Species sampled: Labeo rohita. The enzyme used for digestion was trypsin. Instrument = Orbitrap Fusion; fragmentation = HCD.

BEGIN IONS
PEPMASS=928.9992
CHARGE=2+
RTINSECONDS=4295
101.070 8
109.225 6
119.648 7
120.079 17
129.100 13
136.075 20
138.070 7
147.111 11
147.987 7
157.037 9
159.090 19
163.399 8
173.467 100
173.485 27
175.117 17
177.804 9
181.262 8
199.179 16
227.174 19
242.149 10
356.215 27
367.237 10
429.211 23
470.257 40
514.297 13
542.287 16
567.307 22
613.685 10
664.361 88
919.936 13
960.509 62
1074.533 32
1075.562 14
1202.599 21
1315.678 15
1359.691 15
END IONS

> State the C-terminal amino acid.
Lysine [K].

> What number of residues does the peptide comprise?
Residue count: 16.

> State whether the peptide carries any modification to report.
No, none to report.

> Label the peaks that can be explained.
147.11 -> y1+ +K; 470.26 -> y4+ +PPE; 567.31 -> y5+ +P; 664.36 -> y6+ +P; 960.51 -> y9+ +PQA; 1074.53 -> y10+ +N; 1202.60 -> y11+ +Q; 1315.68 -> y12+ +L; 227.17 -> b2+ +II; 356.22 -> b3+ +E; 542.29 -> b4+ +W; 129.10 -> y1-H2O+; 199.18 -> a2+; 514.30 -> a4+; 242.15 -> int(LQ); 429.21 -> int(IEW); 101.07 -> immonium Q; 159.09 -> immonium W

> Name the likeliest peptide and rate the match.
IIEWLQNPQAPPPPEK, probability 99%

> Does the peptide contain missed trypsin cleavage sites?
None were missed.

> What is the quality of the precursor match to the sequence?
The calculated m/z comes out at 928.9989, for an error of +0.3 ppm.

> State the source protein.
Protein disulfide-isomerase A5 (ROHU_017027, A0A498NHN2), residues 369 to 384.

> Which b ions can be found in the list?
b2, b3 and b4.